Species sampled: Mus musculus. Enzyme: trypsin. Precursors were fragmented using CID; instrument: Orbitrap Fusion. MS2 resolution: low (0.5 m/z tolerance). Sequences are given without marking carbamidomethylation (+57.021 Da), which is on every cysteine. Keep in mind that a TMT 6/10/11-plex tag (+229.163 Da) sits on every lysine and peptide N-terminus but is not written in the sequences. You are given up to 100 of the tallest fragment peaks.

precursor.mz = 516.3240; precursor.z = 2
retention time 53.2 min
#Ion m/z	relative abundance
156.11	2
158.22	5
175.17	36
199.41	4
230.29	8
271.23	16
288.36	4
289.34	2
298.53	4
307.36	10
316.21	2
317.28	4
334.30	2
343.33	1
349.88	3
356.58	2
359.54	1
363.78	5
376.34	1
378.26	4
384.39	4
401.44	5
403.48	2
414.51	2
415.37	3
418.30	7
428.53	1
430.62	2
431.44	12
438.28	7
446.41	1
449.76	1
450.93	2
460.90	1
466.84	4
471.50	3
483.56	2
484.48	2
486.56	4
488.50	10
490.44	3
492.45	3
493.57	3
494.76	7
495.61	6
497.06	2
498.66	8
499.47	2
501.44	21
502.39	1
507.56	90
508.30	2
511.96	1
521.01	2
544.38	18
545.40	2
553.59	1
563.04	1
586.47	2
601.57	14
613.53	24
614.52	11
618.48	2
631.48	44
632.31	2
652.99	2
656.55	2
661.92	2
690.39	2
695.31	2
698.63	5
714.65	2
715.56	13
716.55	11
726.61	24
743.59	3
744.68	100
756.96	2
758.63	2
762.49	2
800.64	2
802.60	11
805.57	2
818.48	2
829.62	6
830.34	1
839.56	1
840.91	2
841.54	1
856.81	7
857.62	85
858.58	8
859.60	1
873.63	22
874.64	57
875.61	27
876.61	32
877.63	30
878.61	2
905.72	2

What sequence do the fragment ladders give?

Converting the precursor at m/z 516.3240 (2+) to neutral mass gives 1030.633 Da.

From the C-terminus, the y series, with water plus one proton (19.018) as its origin:
y1 175.17: +156.15 = R
y2 288.36: +113.19 = L/I
y3 401.44: +113.08 = L/I
y4 488.50: +87.06 = S
y5 601.57: +113.07 = L/I
y6 715.56: +113.99 = N
From the last y ion to the whole peptide (MH+): 316.08 = S with the terminal +229.16

b ions in order from the N-terminus, measured from a proton (1.007):
b1 317.28: +316.27 = S with the terminal +229.16
b2 431.44: +114.16 = N
b3 544.38: +112.94 = L/I
b4 631.48: +87.10 = S
b5 744.68: +113.20 = L/I
b6 857.62: +112.94 = L/I
Subtract the last b ion from the whole peptide (MH+, less water): 156.01 = R

The spectrum matches SNISILR, whose calculated mass is 1030.634 Da. The ladders do not distinguish L from I.

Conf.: confident, 99%
Peak identities: 175.17 (y1 +R), 288.36 (y2 +L), 401.44 (y3 +I), 488.50 (y4 +S), 601.57 (y5 +I), 715.56 (y6 +N), 317.28 (b1 +S), 431.44 (b2 +N), 544.38 (b3 +I), 631.48 (b4 +S), 744.68 (b5 +I), 857.62 (b6 +L), 158.22 (y1-NH3), 271.23 (y2-NH3), 384.39 (y3-NH3), 471.50 (y4-NH3), 698.63 (y6-NH3), 613.53 (b4-H2O), 726.61 (b5-H2O), 507.56 (precursor-H2O^2), 545.40 (b3 isotope), 632.31 (b4 isotope), 858.58 (b6 isotope)